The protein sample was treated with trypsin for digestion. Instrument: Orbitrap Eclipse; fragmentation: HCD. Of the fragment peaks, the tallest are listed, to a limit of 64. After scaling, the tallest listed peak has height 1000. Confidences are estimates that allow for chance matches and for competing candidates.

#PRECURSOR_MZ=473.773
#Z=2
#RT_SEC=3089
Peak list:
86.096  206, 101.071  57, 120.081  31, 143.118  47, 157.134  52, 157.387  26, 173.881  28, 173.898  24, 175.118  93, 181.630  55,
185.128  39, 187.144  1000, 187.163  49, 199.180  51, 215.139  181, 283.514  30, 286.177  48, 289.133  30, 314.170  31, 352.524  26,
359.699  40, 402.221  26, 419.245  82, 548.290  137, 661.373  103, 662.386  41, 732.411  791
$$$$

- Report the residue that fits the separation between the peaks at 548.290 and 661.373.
  The peaks are 113.083 apart, matching leucine or isoleucine (L/I) with residue mass 113.084.

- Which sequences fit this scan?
  TIALELMR
Posterior probability: 99%

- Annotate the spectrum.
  {"175.118": "y1", "419.245": "y3", "548.290": "y4", "661.373": "y5", "732.411": "y6", "215.139": "b2", "286.177": "b3", "289.133": "y2-NH3", "402.221": "y3-NH3", "187.144": "a2", "157.134": "int IA-CO", "185.128": "int IA", "314.170": "int ALE", "86.096": "imm. L/I"}

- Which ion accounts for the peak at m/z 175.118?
  The peak at m/z 175.118 belongs to y1, i.e. the last residue (R), charge 1+.